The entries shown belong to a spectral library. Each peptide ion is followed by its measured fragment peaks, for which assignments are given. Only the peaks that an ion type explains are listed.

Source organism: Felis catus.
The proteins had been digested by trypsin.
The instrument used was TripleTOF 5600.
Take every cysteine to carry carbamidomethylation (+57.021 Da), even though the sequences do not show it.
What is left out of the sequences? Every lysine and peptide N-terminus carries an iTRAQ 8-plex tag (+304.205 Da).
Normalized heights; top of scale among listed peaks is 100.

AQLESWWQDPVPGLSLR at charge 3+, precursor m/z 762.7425
* Ion at 838.513, int. 100 [y8]
* Ion at 159.090, int. 71 [imm W]
* Ion at 833.466, int. 27 [b5]
* Ion at 746.435, int. 25 [b4]
* Ion at 504.312, int. 24 [b2]
* Ion at 376.245, int. 20 [b1]
* Ion at 617.399, int. 17 [b3]
* Ion at 815.456, int. 17 [b5-H2O]
* Ion at 1019.544, int. 15 [b6]
* Ion at 991.544, int. 14 [a6]
* Ion at 1001.534, int. 14 [b6-H2O]
* Ion at 175.118, int. 10 [y1]
* Ion at 1081.601, int. 10 [y10]
* Ion at 953.532, int. 10 [y9]
* Ion at 169.133, int. 10 [internal PV-CO]
* Ion at 625.372, int. 9 [y6-NH3]
* Ion at 625.350, int. 8 [y11-H2O++]
* Ion at 816.444, int. 8 [b5-NH3]
* Ion at 155.081, int. 7 [internal PG]
* Ion at 1267.683, int. 6 [y11]
* Ion at 642.390, int. 6 [y6]
* Ion at 375.234, int. 5 [y3]
* Ion at 197.128, int. 5 [internal PV]
* Ion at 488.323, int. 5 [y4]
* Ion at 1448.710, int. 5 [b9]
Confidence in the match: 99%

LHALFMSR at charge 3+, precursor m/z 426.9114
* Ion at 110.072, int. 100 [imm H]
* Ion at 418.298, int. 77 [b1]
* Ion at 305.210, int. 27 [whole tag]
* Ion at 653.340, int. 22 [y5]
* Ion at 555.354, int. 22 [b2]
* Ion at 724.379, int. 19 [y6]
* Ion at 175.119, int. 16 [y1]
* Ion at 390.303, int. 12 [a1]
* Ion at 245.128, int. 10 [y2-NH3]
* Ion at 540.265, int. 9 [y4]
* Ion at 376.172, int. 7 [y3-NH3]
* Ion at 209.105, int. 7 [internal HA]
* Ion at 158.093, int. 7 [y1-NH3]
* Ion at 523.240, int. 7 [y4-NH3]
* Ion at 626.396, int. 6 [b3]
* Ion at 332.197, int. 4 [internal ALF]
* Ion at 393.196, int. 4 [y3]
Confidence in the match: 99%